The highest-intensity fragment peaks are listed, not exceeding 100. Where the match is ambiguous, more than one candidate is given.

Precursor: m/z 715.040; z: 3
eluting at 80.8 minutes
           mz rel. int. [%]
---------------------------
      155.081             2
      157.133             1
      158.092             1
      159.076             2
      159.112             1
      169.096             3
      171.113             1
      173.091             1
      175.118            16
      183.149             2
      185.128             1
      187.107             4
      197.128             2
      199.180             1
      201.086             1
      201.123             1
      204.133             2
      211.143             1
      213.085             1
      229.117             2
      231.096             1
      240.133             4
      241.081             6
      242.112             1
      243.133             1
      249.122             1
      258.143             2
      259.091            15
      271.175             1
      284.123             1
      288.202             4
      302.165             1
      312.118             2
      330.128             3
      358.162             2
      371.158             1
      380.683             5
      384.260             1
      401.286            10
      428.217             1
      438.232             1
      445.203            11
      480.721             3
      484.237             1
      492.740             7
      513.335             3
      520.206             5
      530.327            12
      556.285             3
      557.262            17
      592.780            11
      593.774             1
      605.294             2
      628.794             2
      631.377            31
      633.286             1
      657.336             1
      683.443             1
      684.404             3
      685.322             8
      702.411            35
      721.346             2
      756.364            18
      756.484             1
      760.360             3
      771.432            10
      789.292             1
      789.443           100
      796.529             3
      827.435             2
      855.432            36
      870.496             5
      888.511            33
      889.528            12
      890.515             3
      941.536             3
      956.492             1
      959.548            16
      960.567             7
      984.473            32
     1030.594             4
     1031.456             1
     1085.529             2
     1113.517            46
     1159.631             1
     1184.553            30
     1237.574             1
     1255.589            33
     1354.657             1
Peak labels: 155.081 int. AT-H2O, 158.092 y1-NH3, 159.076 int. SA, 159.112 int. VS-CO, 169.096 int. VS-H2O, 171.113 int. AV, 173.091 int. AT, 175.118 y1, 183.149 int. LP-CO, 187.107 int. VS, 197.128 a2, 201.086 int. EA, 201.123 int. VE-CO, 211.143 int. LP, 213.085 int. TE-H2O, 229.117 int. VE, 231.096 int. TE, 240.133 int. AVS-H2O, 241.081 int. EE-H2O, 243.133 int. EL, 258.143 int. AVS, 259.091 int. EE, 271.175 y2-NH3, 288.202 y2, 312.118 int. EEA-H2O, 330.128 int. EEA, 358.162 int. VEE, 384.260 y3-NH3, 401.286 y3, 428.217 b8²⁺, 492.740 b9²⁺, 530.327 y4, 556.285 b5, 557.262 b10²⁺, 592.780 b11²⁺, 631.377 y5, 657.336 a6, 684.404 y6-H2O, 685.322 b6, 702.411 y6, 721.346 b14²⁺, 756.364 b7, 771.432 y7-H2O, 789.443 y7, 827.435 a8, 855.432 b8, 870.496 y8-H2O, 888.511 y8, 941.536 y9-H2O, 959.548 y9, 984.473 b9, 1030.594 y10, 1113.517 b10, 1159.631 y11, 1184.553 b11, 1237.574 b12-H2O, 1255.589 b12, 1354.657 b13
Proposed peptide: (-17.03)-QLPPHEAVEEAAVSATELLR - 99%
Mods: cyclisation to pyroglutamate on the N-terminus
Elemental formula: C94H151N25O32
Calculated mass: 2142.0957 Da
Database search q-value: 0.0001
Measured neutral mass: 2142.098 Da

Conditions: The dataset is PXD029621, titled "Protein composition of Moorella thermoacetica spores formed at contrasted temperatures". Sample organism: Moorella thermoacetica ATCC 39073. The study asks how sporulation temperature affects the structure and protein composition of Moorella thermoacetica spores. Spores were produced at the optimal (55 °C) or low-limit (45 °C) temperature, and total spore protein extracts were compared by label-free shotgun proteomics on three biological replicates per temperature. Sample conditions: strain: ATCC 39073; material: spores; treatment: sporulation at 55 °C; medium: meat liver agar; extract: total spore protein extract. Proteolysis was carried out with trypsin. Recorded with HCD fragmentation (instrument: Exactive Plus).